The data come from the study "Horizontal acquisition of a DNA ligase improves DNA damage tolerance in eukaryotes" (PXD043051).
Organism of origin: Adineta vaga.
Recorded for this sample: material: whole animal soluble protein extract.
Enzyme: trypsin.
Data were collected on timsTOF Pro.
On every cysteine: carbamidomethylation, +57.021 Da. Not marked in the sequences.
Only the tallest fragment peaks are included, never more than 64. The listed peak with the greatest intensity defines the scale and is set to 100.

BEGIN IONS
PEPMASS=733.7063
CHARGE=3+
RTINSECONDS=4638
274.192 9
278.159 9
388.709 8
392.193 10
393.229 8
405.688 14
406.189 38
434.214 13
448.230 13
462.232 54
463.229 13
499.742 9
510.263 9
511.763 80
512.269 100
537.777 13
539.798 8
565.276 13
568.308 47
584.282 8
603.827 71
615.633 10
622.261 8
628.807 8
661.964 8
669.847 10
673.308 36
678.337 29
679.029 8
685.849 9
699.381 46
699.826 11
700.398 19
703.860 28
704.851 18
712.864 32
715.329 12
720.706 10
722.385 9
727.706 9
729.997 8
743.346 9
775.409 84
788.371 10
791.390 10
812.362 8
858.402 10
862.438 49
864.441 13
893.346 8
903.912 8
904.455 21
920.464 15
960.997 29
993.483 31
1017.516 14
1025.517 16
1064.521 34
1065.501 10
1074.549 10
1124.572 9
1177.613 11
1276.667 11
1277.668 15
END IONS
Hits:
1. CRDQLHIVLAMSPIGDAFR | 99%
Mods: only the fixed ones; Monoisotopic mass: 2198.1089 Da; Matched intensity: 56%; Backbone bonds with an ion: 10 of 18; Order taken from the database: C1-L5, P13-I14, G15-D16, A17-R19
Ion assignments: 393.229 -> y3; 405.688 -> b6²⁺; 462.232 -> b7²⁺; 511.763 -> b8²⁺; 512.269 -> b8²⁺+i; 565.276 -> y5; 568.308 -> b9²⁺; 603.827 -> b10²⁺; 673.308 -> b5; 703.860 -> b12-H2O²⁺; 712.864 -> b12²⁺; 727.706 -> precursor-H2O³⁺; 775.409 -> y7; 862.438 -> y8; 993.483 -> y9; 1064.521 -> y10; 1177.613 -> y11; 1276.667 -> y12; 1277.668 -> y12+i